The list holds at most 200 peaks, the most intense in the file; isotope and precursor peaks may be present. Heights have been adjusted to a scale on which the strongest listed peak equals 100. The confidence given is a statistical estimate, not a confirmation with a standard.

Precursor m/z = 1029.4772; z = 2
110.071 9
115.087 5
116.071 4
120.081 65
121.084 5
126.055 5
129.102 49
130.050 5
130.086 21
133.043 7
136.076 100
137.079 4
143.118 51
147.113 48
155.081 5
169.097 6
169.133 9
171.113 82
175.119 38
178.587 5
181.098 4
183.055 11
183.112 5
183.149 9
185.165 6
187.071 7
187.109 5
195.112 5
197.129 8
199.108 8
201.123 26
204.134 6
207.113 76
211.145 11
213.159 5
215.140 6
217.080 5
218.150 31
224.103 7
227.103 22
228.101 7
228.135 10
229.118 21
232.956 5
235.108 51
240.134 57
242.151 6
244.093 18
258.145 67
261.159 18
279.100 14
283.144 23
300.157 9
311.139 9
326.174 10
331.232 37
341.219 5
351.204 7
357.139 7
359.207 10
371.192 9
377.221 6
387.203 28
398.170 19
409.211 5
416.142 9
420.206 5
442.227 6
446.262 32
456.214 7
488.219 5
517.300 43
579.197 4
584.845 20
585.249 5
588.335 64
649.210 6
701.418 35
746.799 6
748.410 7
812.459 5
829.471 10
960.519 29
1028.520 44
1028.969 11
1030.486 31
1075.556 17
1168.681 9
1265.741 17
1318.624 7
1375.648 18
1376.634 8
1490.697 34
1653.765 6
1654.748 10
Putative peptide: AVSFYDGDQDMQLAADLAK, probability 0.99
Modifications: none
Formula: C89H136N22O32S
Error: -0.6 ppm
Matched intensity: 72%
Cleavages seen: 16 of 18
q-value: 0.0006
Annotated peaks: 120.081 (imm(F)), 121.084 (imm(F) M+1), 129.102 (y1-H2O), 130.086 (y1-NH3), 136.076 (imm(Y)), 137.079 (imm(Y) M+1), 143.118 (a2), 147.113 (y1), 169.097 (int. VS-H2O), 171.113 (b2), 187.071 (int. AD), 187.109 (int. VS), 201.123 (y2-NH3), 207.113 (int. SF-CO), 218.150 (y2), 229.118 (int. DL), 235.108 (int. SF), 240.134 (b3-H2O), 242.151 (int. QL), 244.093 (int. DQ), 258.145 (b3), 279.100 (int. YD), 283.144 (int. FY-CO), 300.157 (int. ADL), 311.139 (int. FY), 331.232 (y3), 371.192 (int. LAAD), 387.203 (b4-H2O), 398.170 (int. SFY), 416.142 (int. DGDQ), 446.262 (y4), 488.219 (int. DMQL), 517.300 (y5), 588.335 (y6), 701.418 (y7), 812.459 (y8-NH3), 829.471 (y8), 960.519 (y9), 1075.556 (y10), 1318.624 (y12), 1375.648 (y13), 1490.697 (y14), 1653.765 (y15)

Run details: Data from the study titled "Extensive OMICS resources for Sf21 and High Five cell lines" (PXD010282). Organisms in this study: Spodoptera frugiperda and Trichoplusia ni. Sample conditions: strain: Sf21; material: cells; extract: tryptic peptides, high pH reversed-phase prefractionated; method: MaxQuant Andromeda peak list, HCD FTMS. Proteins were digested with trypsin. Where isotope peaks gave a fragment's charge, it was converted to its singly charged m/z.